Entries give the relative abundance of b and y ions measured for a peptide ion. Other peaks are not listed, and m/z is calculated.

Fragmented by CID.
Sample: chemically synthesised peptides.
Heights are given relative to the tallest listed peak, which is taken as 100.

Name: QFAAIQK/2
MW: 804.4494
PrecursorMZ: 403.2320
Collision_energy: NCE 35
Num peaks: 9
147.113 10 y1
275.171 75 y2
276.134 13 b2
388.255 100 y3
459.293 52 y4
530.330 39 y5
531.293 9 b5
659.351 3 b6
677.398 2 y6

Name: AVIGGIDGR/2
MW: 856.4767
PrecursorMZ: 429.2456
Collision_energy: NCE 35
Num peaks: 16
171.113 25 b2
175.119 5 y1
232.140 5 y2
284.197 16 b3
287.651 1 y6^2
341.218 14 b4
344.193 100 y7^2
347.167 9 y3
393.727 3 y8^2
398.240 7 b5
460.251 5 y4
511.324 7 b6
517.273 24 y5
574.294 57 y6
626.351 4 b7
687.378 58 y7

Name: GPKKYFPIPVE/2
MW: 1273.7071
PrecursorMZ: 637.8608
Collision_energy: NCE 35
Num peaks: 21
247.129 3 y2
283.176 2 b3
344.182 45 y3
409.732 2 b7^2
411.271 2 b4
457.266 2 y4
466.274 4 b8^2
514.800 9 b9^2
554.318 10 y5
560.824 4 y9^2
564.334 34 b10^2
574.335 8 b5
609.350 5 y10^2
701.387 7 y6
721.403 18 b6
818.456 4 b7
864.450 2 y7
931.540 100 b8
992.545 4 y8
1028.593 1 b9
1127.661 2 b10

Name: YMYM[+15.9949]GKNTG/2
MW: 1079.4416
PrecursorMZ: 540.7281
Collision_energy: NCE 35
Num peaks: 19
177.087 3 y2
238.627 3 y5^2
291.130 2 y3
295.111 35 b2
393.676 43 y7^2
395.667 3 b6^2
419.225 5 y4
452.688 7 b7^2
458.174 17 b3
459.196 10 y8^2
476.246 42 y5
503.212 37 b8^2
605.210 18 b4
623.282 22 y6
662.231 3 b5
786.345 100 y7
790.326 8 b6
904.369 12 b7
917.386 7 y8

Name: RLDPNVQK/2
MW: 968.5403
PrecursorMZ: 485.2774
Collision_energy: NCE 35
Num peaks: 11
147.113 2 y1
270.192 2 b2
275.171 2 y2
348.195 3 b6^2
374.240 2 y3
385.219 100 b3
407.227 1 y7^2
585.336 79 y5
596.315 13 b5
695.383 15 b6
823.442 14 b7

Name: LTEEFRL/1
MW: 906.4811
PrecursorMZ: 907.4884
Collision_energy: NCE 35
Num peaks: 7
435.271 30 y3
473.224 3 b4
564.314 19 y4
620.293 3 b5
693.357 3 y5
776.394 26 b6
794.404 100 y6

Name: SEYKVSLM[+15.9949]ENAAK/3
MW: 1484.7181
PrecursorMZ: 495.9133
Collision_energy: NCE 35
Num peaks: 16
217.082 10 b2
218.150 1 y2
340.158 2 y6^2
396.700 2 y7^2
403.230 1 y4
404.216 2 b7^2
477.734 6 b8^2
489.750 9 y9^2
532.273 4 y5
553.797 6 y10^2
634.795 3 b11^2
635.329 100 y11^2
670.314 2 b12^2
679.308 5 y6
694.341 2 b6
699.850 1 y12^2

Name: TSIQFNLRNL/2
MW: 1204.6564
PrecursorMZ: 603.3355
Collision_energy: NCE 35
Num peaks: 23
189.087 4 b2
246.145 21 y2
302.171 8 b3
315.190 1 y5^2
388.724 2 y6^2
402.246 70 y3
430.230 20 b4
452.754 12 y7^2
480.767 13 b8^2
509.296 79 y8^2
515.330 40 y4
537.788 52 b9^2
552.812 10 y9^2
577.298 37 b5
629.373 57 y5
691.341 8 b6
776.441 100 y6
804.425 17 b7
904.500 80 y7
960.526 54 b8
1017.584 10 y8
1074.569 2 b9
1104.616 1 y9